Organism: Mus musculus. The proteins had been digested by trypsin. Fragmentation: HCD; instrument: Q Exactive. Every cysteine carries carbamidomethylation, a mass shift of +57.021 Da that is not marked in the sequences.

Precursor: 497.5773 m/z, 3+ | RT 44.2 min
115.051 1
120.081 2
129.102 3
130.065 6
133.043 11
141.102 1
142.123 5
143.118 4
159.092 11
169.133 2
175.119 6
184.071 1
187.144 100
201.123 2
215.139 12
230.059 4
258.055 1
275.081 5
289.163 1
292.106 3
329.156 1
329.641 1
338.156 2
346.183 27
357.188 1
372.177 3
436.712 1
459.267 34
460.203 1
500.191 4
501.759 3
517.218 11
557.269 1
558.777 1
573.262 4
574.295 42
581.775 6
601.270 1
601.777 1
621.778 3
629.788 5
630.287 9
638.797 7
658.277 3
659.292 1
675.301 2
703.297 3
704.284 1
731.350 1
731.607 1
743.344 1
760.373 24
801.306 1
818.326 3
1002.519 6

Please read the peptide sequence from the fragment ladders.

For the precursor at m/z 497.5773 in charge state 3+, the neutral mass is 1489.710 Da.

Here is the y series, read from the C-terminus and starting from water plus a proton (19.018):
y1 175.119: +156.101 = R
y2 289.163: +114.044 = N
y3 346.183: +57.020 = G
y4 459.267: +113.084 = L/I
y5 574.295: +115.028 = D
y6 760.373: +186.078 = W
y? 1002.519: +242.146 = a gap consistent with E + L/I, or K + N
Difference between MH+ and the last y ion: 488.20 = unidentified residues

We read the b series from the N-terminus, starting from a proton (1.007):
b2 215.139: +214.132 = a gap consistent with L/I + T
b? 731.350: +516.211 = unidentified residues

Given the precursor mass, the b ion at 215.139 and the y ion at 1002.519 break bonds that are 274.07 apart: a gap consistent with C(+57.02) + N

These steps get as far as [gap 214.132][gap 274.07][gap 242.146]WDLGNR, leaving the gaps open. Each L may be isoleucine.

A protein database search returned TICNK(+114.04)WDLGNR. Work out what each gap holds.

214.132 = TI (calculated 214.132)
274.07 = C(+57.02)N (calculated 274.074)
242.146 = K(+114.04) (calculated 242.138)
Peptide mass: 1489.710 Da (calculated).

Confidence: 0.99
Fragment annotation:
m/z 133.043: immonium C(cam)
m/z 159.092: immonium W
m/z 175.119: y_1
m/z 187.144: a_2
m/z 215.139: b_2
m/z 275.081: int. CN
m/z 289.163: y_2
m/z 329.156: y_3-NH3
m/z 346.183: y_3
m/z 357.188: int. NK(+114.04)
m/z 372.177: y_6-NH3²⁺
m/z 459.267: y_4
m/z 501.759: y_7²⁺
m/z 517.218: int. CNK(+114.04)
m/z 557.269: y_5-NH3
m/z 558.777: y_8²⁺
m/z 574.295: y_5
m/z 629.788: y_9-H2O²⁺
m/z 630.287: y_9-NH3²⁺
m/z 638.797: y_9²⁺
m/z 703.297: int. CNK(+114.04)W
m/z 731.350: b_5
m/z 743.344: y_6-NH3
m/z 760.373: y_6
m/z 1002.519: y_7